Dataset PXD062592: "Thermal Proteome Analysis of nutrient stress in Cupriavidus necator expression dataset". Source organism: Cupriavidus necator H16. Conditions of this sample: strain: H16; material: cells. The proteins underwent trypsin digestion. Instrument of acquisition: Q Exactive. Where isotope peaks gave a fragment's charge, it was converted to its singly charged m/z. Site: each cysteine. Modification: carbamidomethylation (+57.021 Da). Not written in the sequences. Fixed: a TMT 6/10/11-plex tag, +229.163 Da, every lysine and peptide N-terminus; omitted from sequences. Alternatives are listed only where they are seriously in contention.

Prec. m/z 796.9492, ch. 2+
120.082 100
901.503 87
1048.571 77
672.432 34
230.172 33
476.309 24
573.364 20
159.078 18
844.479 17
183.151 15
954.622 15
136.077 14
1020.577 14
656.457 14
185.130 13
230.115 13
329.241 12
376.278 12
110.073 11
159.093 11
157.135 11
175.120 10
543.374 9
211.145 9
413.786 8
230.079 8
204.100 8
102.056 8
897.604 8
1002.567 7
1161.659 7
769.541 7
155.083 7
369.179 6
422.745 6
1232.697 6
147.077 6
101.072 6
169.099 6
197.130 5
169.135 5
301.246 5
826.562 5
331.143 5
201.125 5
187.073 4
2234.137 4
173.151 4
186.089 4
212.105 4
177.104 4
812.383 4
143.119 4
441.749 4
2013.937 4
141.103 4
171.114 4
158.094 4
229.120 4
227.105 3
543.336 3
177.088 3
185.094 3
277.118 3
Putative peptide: VFPVGDGFIALAGT
How sure: confident, 99%
Not ruled out: none
Molecular formula: C73[13C]4H118N15[15N]O20
Mass error: +1.6 ppm
Cleavages seen: 10 of 13
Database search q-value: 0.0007
Neutral mass: 1591.884 Da
Order taken from the database: G5-D6, L11-A12, G13-T14
Explained peaks:
- 102.056: y1-H2O
- 120.082: imm F
- 157.135: int(IA-CO)
- 159.078: y2-H2O
- 169.135: int(PV-CO)
- 177.088: y2
- 185.130: int(IA)
- 197.130: int(PV)
- 230.079: int(GDG)
- 230.115: y3-H2O
- 230.172: cleaved tag
- 301.246: a1
- 329.241: b1
- 369.179: int(PVGD)
- 476.309: b2
- 573.364: b3
- 672.432: b4
- 844.479: b6
- 901.503: b7
- 1020.577: a8
- 1048.571: b8
- 1161.659: b9
- 1232.697: b10